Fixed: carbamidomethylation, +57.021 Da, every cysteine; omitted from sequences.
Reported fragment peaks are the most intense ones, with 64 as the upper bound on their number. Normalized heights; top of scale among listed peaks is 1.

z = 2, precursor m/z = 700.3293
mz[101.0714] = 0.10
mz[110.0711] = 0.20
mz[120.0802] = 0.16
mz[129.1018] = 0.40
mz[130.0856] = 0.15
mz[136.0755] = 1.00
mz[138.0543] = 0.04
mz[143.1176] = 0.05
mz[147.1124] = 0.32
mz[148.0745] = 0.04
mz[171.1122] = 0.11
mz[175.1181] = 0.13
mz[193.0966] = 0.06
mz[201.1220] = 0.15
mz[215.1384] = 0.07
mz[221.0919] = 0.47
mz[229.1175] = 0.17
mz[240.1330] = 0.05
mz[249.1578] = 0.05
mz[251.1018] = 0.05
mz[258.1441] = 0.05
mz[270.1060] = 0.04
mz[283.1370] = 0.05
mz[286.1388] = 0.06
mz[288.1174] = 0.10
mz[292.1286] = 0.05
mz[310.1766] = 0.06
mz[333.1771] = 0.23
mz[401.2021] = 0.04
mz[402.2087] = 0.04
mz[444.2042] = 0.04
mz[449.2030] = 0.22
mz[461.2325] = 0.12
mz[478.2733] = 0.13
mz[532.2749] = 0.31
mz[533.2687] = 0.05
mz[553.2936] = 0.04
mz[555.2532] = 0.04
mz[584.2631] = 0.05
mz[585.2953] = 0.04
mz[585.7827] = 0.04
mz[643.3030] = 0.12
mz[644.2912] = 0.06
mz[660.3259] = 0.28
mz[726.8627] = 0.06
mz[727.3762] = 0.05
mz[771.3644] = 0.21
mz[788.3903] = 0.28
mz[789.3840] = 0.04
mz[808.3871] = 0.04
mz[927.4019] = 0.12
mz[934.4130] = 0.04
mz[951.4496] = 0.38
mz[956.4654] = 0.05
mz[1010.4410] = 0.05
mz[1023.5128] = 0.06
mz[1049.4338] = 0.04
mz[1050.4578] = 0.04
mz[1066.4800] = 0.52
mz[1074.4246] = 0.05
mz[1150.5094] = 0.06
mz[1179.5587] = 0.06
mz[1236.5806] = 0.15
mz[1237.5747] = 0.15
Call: YGLDYQQAQGEK
Reliability: firm
Other possibilities: none
PTMs: none
Formula: C61H90N16O22
Precursor error: +1.8 ppm
Backbone bonds with an ion: 10 of 11
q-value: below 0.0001
Peaks accounted for: 147.1124 (y1) | 333.1771 (y3) | 461.2325 (y4) | 532.2749 (y5) | 660.3259 (y6) | 788.3903 (y7) | 951.4496 (y8) | 1066.4800 (y9) | 1179.5587 (y10) | 1236.5806 (y11) | 221.0919 (b2) | 449.2030 (b4) | 129.1018 (y1-H2O) | 130.0856 (y1-NH3) | 258.1441 (y2-H2O) | 444.2042 (y4-NH3) | 643.3030 (y6-NH3) | 771.3644 (y7-NH3) | 934.4130 (y8-NH3) | 1050.4578 (b9-NH3) | 193.0966 (a2) | 143.1176 (int. GL-CO) | 171.1122 (int. GL) | 201.1220 (int. LD-CO) | 229.1175 (int. LD) | 286.1388 (int. GLD) | 292.1286 (int. YQ) | 101.0714 (imm(Q)) | 136.0755 (imm(Y)) | 1237.5747 (y11 13C)

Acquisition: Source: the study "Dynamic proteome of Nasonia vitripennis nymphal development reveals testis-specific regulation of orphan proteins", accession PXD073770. Sample: Nasonia vitripennis. Protease used: trypsin. The data come from Q Exactive HF.